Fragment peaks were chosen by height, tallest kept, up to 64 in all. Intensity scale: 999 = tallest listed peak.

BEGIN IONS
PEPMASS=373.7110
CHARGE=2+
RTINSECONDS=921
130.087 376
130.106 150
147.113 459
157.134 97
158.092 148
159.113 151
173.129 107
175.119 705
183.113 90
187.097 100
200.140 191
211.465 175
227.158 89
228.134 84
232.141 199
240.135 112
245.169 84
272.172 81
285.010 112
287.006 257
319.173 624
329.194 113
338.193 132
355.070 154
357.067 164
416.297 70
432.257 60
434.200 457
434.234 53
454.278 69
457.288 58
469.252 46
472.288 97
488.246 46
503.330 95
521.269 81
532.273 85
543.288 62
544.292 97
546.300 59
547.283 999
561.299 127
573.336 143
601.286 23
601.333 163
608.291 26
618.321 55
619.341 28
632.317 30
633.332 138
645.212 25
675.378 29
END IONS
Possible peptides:
* AKLDSGR (near certain)
Mods: none; Chemical formula: C30H55N11O11; Monoisotopic mass: 745.4083 Da; Precursor mass error: -1.1 ppm; Share of listed intensity explained: 44%; Cleavages seen: 6 of 6; Measured neutral mass: 745.407 Da; Stretches of unproven order: none
Fragment matches: 175.12 [y1], 232.14 [y2], 319.17 [y3], 434.20 [y4], 547.28 [y5], 675.38 [y6], 338.19 [y6^2], 200.14 [b2], 158.09 [y1-17], 183.11 [b2-17]

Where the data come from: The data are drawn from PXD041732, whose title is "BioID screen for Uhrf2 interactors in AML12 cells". Source species: Mus musculus. Recorded for this sample: strain: AML12; material: hepatocyte cell line cells; genotype: doxycycline-inducible Uhrf2-BioID; treatment: doxycycline + MG-132; dose: doxycycline 10 ug/ml, MG-132 5 uM; medium: DMEM, 10% FBS, 1% penicillin/streptomycin, 50 uM biotin; extract: streptavidin pull-down of biotinylated proteins. Enzyme: trypsin. Instrument | Q Exactive HF.